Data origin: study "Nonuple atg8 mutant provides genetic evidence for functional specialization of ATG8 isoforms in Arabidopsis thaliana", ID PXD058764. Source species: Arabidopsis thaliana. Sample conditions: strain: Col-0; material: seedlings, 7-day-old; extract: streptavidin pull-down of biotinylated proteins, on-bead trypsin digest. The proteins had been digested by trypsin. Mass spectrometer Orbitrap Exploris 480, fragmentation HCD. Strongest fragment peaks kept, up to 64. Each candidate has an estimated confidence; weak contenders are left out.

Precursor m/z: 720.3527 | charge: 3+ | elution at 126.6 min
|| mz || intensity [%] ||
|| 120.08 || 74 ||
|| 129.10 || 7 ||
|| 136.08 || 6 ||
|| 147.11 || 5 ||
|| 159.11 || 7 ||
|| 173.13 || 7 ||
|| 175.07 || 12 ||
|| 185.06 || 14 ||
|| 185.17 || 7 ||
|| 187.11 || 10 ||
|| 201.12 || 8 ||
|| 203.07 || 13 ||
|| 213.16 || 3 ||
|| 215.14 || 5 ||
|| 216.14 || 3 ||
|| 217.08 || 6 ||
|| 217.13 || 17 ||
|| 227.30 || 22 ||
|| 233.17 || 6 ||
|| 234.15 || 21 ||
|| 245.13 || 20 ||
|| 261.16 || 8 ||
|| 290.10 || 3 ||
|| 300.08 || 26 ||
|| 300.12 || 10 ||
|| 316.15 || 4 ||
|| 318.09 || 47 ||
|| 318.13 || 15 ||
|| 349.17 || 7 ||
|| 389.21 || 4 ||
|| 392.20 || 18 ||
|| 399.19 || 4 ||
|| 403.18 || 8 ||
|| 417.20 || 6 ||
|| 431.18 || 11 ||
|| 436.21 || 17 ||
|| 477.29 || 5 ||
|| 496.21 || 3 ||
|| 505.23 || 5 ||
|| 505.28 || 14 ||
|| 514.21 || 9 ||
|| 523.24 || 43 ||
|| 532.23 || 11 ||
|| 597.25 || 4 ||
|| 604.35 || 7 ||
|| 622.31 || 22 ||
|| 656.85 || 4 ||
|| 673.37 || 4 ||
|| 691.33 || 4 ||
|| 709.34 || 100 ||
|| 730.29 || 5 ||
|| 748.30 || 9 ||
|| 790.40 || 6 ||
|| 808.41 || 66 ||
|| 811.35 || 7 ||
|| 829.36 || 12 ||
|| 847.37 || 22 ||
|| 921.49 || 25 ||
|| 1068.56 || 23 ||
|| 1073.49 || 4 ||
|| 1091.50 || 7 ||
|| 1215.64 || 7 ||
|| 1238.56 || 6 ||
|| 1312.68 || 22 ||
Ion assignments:
m/z 120.08: Imm-F
m/z 129.10: y_1-H2O
m/z 147.11: y_1
m/z 159.11: int VS-CO
m/z 175.07: a_2
m/z 185.06: b_2-H2O
m/z 185.17: int LV-CO
m/z 187.11: int VS
m/z 203.07: b_2
m/z 213.16: int LV
m/z 215.14: int LT
m/z 216.14: y_2-H2O
m/z 217.08: int TD
m/z 217.13: int PF-CO
m/z 233.17: int FL-CO
m/z 234.15: y_2
m/z 245.13: int PF
m/z 261.16: int FL
m/z 290.10: a_3
m/z 300.08: b_3-H2O
m/z 300.12: int TTD-H2O
m/z 316.15: int SDL
m/z 318.09: b_3
m/z 318.13: int TTD
m/z 349.17: y_3
m/z 392.20: int PFF
m/z 403.18: a_4
m/z 417.20: int SDLT
m/z 431.18: b_4
m/z 436.21: y_4
m/z 505.23: y_5-H2O
m/z 505.28: int PFFL
m/z 514.21: b_5-H2O
m/z 523.24: y_5
m/z 532.23: b_5
m/z 604.35: int PFFLV
m/z 622.31: y_6
m/z 656.85: y_12++
m/z 691.33: y_7-H2O
m/z 709.34: y_7
m/z 730.29: b_7-H2O
m/z 748.30: b_7
m/z 790.40: y_8-H2O
m/z 808.41: y_8
m/z 829.36: b_8-H2O
m/z 847.37: b_8
m/z 921.49: y_9
m/z 1068.56: y_10
m/z 1073.49: b_10-H2O
m/z 1091.50: b_10
m/z 1215.64: y_11
m/z 1238.56: b_11
m/z 1312.68: y_12
Best hit: DSDLTTDVPFFLVSVSSDSK (prob. 99%)
Modified residues: none; Monoisotopic mass: 2158.0318 Da; Cleavages seen: 17 of 19; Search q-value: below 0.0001; Neutral mass: 2158.036 Da